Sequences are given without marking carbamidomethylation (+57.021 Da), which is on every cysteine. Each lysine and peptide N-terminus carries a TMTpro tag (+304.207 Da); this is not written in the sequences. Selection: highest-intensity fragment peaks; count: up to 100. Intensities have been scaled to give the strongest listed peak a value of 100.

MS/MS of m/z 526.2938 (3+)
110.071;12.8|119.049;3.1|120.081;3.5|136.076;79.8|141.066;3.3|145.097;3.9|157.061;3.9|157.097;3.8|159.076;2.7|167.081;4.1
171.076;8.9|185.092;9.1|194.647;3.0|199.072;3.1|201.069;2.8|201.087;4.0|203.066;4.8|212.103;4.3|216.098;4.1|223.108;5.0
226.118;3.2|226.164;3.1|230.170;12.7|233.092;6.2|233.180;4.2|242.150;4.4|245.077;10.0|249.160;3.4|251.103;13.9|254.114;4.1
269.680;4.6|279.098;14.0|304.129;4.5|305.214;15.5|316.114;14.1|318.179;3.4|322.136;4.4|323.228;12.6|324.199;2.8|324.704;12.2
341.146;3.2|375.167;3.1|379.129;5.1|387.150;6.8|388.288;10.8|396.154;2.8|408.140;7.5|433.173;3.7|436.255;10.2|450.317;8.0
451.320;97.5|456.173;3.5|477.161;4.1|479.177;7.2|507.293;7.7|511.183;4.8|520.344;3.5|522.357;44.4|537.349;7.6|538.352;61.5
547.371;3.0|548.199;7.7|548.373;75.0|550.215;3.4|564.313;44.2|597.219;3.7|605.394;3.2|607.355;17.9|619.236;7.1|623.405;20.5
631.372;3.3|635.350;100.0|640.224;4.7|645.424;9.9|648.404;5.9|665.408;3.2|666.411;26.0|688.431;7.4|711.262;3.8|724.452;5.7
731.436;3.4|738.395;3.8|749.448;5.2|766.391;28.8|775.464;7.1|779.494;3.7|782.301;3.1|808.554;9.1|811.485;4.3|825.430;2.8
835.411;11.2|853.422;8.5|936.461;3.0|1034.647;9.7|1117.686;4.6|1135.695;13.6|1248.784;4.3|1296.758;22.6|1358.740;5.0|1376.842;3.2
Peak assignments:
451.32: y1 +K
226.16: y1^2+
522.36: y2 +A
623.41: y3 +T
724.45: y4 +T
811.49: y5 +S
436.26: b1 +M
507.29: b2 +A
564.31: b3 +G
635.35: b4 +A
766.39: b5 +M
853.42: b6 +S
605.39: y3-H2O
835.41: b6-H2O
936.46: b7-H2O
607.36: a4
738.40: a5
825.43: a6
305.21: tag ion
Top hit: MAGAMSTTAK
P(correct): 99%
Other candidates: none
Calculated monoisotopic mass: 1575.8610 Da
Cleavages seen: 9 of 9
Order taken from the database: none

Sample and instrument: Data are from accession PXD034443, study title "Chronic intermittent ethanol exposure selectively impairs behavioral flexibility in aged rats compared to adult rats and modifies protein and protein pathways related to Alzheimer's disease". Sample from Rattus norvegicus. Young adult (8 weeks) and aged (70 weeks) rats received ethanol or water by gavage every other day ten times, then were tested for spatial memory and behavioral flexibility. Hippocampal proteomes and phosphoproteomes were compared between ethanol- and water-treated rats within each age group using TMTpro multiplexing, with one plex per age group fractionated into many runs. Recorded for this sample: material: hippocampus; time: young adult (8 weeks old at start); tmt mix: ethanol gavage and water gavage rats; fraction: 12. The digest was prepared with trypsin. Recorded on Q Exactive HF.